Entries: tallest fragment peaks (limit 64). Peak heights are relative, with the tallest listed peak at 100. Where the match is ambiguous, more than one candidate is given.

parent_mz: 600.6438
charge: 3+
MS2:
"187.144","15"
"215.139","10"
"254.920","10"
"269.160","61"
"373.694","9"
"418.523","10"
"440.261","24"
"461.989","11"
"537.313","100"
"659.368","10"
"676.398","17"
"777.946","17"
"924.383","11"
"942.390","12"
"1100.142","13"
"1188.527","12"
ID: TILNYTIGEEEPPAPR
Reliability: 0.60
Precursor neutral mass: 1798.910 Da
Ion assignments: y4 at 440.261 | y5 at 537.313 | y5++ at 269.160 | b2 at 215.139 | a2 at 187.144

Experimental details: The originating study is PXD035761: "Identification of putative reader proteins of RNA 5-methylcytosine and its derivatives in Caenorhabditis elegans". Sample: Caenorhabditis elegans. Conditions of this sample: material: whole worm lysate, RNA bait pulldown; time: gravid adult; medium: NGM plates with E. coli HB101. Cleavage enzyme: trypsin. Spectra were acquired on Q Exactive. Fragment peaks have been charge-reduced to 1+ wherever their charge could be determined.